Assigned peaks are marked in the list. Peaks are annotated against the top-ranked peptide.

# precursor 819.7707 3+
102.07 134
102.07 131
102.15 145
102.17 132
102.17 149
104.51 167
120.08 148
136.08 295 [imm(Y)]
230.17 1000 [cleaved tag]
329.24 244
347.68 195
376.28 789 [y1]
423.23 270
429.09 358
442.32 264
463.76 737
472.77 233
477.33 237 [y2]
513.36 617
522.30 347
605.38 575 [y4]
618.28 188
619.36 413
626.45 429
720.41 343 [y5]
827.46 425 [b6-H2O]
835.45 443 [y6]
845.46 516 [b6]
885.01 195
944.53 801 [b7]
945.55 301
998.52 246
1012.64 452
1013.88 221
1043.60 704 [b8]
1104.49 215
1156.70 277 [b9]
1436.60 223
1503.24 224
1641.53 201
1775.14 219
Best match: (tmt)-TIQDGTVVLMATYDDGATK(tmt)
ID confidence: 99%
Other contenders: nothing close
Modifications: a TMT 6/10/11-plex tag on the N-terminus and a TMT 6/10/11-plex tag on K19 | Bonds covered: 9 of 18 | Species: Rattus norvegicus | Observed mass: 2456.290 Da | Order taken from the database: T1-T6, M10-Y13, G16-A17

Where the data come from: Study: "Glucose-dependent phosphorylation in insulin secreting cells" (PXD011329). The material is from Rattus norvegicus. Recorded for this sample: strain: INS-1E; material: cell lysate; medium: Krebs-Ringer bicarbonate HEPES buffer; multiplexed conditions: high glucose 16.7 mM and low glucose 2.5 mM at 5, 30 and 60 min. Digestion enzyme: trypsin. Recorded on LTQ Orbitrap Elite.